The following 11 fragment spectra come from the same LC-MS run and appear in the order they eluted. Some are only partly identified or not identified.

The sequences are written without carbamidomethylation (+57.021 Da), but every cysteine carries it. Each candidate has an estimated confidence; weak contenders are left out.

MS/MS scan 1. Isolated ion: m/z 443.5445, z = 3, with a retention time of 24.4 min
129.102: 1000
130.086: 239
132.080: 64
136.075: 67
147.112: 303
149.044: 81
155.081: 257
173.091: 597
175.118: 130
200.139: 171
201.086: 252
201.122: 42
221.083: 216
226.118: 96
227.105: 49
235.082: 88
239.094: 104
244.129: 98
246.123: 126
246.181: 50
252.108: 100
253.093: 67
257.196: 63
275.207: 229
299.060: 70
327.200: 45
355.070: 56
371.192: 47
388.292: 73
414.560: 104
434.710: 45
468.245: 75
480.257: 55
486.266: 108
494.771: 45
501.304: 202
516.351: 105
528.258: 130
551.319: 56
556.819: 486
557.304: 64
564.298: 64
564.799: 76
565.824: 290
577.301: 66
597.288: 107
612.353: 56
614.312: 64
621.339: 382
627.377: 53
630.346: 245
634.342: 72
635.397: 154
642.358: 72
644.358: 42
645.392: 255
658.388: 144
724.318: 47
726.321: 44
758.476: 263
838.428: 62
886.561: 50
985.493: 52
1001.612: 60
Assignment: no peptide assigned

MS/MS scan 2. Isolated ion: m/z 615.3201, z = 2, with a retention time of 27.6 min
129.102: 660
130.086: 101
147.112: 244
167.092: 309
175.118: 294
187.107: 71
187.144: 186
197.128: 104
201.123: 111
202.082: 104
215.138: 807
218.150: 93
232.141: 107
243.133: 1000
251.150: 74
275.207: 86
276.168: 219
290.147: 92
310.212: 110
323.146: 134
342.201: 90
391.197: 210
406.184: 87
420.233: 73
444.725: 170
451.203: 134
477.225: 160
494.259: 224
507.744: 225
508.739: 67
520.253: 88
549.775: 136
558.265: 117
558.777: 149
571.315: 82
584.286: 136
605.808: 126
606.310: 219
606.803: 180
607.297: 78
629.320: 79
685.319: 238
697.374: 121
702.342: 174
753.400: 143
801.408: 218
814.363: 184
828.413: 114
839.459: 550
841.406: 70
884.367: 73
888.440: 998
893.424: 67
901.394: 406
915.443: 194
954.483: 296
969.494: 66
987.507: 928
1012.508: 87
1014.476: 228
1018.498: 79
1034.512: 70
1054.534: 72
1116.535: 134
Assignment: ELVHM(ox)ISWAK, very weak
Fragment ions: 147.11 [y1], 218.15 [y2], 888.44 [y7], 444.73 [y7++], 987.51 [y8], 494.26 [y8++], 243.13 [b2], 342.20 [b3], 129.10 [y1-H2O], 130.09 [y1-NH3], 201.12 [y2-NH3], 969.49 [y8-H2O], 215.14 [a2], 606.31 [p-H2O++], 606.80 [p-NH3++]

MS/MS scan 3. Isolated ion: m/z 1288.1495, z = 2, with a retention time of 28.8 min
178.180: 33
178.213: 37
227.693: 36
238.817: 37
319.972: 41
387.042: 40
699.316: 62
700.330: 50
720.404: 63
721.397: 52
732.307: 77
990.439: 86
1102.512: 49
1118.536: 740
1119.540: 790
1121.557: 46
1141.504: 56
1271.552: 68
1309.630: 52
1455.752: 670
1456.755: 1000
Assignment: unidentified

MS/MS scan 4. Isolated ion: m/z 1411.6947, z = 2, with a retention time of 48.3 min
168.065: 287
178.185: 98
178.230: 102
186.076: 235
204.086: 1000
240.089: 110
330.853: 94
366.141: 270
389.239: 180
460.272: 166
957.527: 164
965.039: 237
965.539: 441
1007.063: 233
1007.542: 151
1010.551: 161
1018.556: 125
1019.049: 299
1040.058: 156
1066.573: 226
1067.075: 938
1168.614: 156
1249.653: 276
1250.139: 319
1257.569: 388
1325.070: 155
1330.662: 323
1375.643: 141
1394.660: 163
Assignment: unknown

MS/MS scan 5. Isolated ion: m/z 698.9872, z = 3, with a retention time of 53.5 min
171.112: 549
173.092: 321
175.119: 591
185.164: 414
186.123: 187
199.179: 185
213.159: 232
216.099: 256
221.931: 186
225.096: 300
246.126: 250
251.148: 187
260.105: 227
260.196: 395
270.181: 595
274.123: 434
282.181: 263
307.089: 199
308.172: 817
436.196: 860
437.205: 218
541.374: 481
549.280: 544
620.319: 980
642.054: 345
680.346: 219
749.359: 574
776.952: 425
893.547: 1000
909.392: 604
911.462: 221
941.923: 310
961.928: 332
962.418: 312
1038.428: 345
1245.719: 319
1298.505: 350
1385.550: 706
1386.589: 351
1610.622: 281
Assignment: unknown
Some peaks fit a peptide that may have been co-isolated: AVVLTSHSMEECEALCTR, charge 3, m/z 698.32; its peaks: 171.11 [b2], 175.12 [y1], 270.18 [b3], 436.20 [y3], 549.28 [y4], 620.32 [y5], 749.36 [y6], 909.39 [y7], 1038.43 [y8], 1385.55 [y11]

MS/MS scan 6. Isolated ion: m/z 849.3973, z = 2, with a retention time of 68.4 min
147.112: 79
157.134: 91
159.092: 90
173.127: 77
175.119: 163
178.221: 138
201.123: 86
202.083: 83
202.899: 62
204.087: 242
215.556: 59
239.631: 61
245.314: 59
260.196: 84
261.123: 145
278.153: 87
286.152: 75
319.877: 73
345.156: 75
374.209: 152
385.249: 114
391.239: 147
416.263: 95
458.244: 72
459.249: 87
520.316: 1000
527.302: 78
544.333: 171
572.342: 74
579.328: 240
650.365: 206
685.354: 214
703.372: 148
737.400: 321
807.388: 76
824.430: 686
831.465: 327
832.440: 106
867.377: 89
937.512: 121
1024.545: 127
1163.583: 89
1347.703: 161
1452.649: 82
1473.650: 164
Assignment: unknown

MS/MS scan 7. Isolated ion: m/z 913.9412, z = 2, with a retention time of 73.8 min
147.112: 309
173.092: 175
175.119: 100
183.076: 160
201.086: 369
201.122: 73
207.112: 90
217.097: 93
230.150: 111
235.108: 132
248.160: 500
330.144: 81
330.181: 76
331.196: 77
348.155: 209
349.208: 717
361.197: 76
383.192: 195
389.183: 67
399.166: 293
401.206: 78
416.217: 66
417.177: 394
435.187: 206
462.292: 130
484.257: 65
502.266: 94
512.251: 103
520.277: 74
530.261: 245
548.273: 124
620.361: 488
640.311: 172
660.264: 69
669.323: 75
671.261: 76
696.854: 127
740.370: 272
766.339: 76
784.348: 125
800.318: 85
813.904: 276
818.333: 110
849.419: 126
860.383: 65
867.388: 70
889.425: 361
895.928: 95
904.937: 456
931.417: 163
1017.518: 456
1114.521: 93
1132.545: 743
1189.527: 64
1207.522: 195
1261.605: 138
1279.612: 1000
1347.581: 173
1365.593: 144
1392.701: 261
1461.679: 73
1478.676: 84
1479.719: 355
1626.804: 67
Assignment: AEFSIAVGM(ox)AAPSM(ox)KER, very weak
Fragment ions: 175.12 [y1], 1279.61 [y12], 640.31 [y12++], 1392.70 [y13], 696.85 [y13++], 1479.72 [y14], 740.37 [y14++], 1626.80 [y15], 813.90 [y15++], 201.09 [b2], 348.16 [b3], 435.19 [b4], 548.27 [b5], 1261.61 [y12-H2O], 183.08 [b2-H2O], 330.14 [b3-H2O], 417.18 [b4-H2O], 530.26 [b5-H2O], 173.09 [a2], 520.28 [a5], 904.94 [p-H2O++], 201.12 [internal SI], 207.11 [internal FS-CO], 217.10 [internal FS-H2O], 235.11 [internal FS]

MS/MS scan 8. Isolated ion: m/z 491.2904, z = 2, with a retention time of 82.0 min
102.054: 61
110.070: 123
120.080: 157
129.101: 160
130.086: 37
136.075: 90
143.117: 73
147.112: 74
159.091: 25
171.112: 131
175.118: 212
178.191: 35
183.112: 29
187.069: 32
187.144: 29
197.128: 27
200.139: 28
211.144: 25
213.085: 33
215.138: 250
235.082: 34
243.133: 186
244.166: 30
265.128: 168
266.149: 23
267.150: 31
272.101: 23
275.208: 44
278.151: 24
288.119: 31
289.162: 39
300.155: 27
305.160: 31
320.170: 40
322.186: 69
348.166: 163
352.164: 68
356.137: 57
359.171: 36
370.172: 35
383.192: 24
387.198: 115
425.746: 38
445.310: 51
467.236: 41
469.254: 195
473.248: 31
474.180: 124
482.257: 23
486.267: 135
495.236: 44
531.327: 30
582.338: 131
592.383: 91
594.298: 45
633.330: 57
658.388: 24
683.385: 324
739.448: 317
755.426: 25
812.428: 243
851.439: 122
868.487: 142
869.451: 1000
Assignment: no peptide assigned

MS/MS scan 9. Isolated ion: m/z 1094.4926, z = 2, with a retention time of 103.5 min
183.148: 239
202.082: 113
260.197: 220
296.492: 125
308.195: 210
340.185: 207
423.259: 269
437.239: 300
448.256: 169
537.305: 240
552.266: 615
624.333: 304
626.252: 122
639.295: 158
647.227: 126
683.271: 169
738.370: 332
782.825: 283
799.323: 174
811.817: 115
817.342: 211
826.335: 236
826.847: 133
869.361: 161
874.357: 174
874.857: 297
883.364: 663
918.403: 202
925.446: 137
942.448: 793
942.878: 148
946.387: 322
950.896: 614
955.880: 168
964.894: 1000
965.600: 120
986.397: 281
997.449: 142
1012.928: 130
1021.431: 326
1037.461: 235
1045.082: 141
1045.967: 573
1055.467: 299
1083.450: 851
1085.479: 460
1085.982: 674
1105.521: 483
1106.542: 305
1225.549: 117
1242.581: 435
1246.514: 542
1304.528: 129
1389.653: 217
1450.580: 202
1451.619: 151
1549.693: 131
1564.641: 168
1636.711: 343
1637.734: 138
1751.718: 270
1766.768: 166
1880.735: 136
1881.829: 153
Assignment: no confident match

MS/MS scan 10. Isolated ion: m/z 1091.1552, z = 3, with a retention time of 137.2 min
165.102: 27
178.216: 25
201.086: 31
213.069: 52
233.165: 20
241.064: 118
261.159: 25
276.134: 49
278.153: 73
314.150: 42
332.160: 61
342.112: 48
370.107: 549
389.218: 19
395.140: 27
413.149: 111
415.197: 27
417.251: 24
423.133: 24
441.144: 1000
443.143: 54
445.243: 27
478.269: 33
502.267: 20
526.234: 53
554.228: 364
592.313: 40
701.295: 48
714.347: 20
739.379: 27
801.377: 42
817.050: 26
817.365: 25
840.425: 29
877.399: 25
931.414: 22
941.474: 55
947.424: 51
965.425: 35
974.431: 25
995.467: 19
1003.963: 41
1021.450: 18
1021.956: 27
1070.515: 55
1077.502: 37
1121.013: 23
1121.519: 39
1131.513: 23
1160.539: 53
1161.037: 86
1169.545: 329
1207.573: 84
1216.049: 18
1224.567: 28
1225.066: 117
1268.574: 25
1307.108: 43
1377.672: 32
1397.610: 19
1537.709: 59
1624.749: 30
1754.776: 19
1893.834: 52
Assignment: unassigned

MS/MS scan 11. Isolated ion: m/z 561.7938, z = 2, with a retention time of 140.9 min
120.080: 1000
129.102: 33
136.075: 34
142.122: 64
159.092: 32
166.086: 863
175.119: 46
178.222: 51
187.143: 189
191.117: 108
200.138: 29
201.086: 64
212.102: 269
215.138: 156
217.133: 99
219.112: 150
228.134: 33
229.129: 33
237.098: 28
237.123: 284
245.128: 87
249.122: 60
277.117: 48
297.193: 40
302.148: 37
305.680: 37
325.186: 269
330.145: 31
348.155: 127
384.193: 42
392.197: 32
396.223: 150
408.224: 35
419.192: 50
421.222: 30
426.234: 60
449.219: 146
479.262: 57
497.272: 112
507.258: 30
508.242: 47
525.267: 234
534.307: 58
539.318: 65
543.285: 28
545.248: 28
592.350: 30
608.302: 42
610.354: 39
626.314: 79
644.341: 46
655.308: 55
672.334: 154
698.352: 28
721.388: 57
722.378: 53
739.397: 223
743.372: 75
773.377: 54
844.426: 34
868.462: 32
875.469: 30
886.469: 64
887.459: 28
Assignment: unassigned

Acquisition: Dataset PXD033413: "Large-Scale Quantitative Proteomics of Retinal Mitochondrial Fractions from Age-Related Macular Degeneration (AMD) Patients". Sample organism: Homo sapiens. Sample details: material: retinal pigment epithelium, organelle-enriched fraction; clinical group: early AMD (Minnesota Grading System stage 2). Protein cleavage by trypsin. What were the spectra measured on? Orbitrap Fusion Lumos.